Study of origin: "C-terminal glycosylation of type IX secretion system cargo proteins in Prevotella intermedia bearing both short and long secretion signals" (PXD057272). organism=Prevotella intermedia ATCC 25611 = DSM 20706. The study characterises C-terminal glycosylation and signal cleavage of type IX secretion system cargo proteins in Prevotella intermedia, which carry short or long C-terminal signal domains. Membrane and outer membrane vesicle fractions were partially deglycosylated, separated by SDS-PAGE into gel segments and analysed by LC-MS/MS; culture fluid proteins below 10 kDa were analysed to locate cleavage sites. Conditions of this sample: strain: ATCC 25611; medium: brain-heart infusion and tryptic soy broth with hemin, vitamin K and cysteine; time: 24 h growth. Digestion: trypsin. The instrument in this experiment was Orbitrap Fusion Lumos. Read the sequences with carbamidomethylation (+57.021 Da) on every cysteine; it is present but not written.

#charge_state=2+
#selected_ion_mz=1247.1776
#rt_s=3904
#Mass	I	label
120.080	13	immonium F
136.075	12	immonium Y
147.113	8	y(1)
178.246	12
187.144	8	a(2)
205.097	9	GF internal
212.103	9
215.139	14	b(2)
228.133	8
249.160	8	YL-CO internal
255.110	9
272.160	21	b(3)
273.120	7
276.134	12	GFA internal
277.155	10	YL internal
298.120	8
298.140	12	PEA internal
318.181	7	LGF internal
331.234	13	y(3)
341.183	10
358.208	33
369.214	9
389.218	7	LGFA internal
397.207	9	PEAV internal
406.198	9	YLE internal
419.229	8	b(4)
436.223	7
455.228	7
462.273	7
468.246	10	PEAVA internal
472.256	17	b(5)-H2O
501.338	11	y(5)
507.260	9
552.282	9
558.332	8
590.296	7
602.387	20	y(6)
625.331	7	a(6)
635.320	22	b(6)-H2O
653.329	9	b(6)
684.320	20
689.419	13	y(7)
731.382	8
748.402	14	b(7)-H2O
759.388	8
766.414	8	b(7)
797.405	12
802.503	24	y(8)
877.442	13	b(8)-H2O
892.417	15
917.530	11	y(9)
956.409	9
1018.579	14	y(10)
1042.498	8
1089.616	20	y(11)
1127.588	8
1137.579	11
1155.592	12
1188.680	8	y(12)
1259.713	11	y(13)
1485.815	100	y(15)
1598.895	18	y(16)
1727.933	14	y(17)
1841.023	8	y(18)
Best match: TLGFAYLELPEAVATDLSTGIIAK
Certainty: firm, 99%
Not ruled out: n/a
Modified residues: none
Elemental formula: C115H185N25O36
Monoisotopic mass: 2492.3414 Da
Error: -0.3 ppm
Intensity explained: 68%
Bonds covered: 18 of 23
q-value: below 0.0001
Neutral mass: 2492.341 Da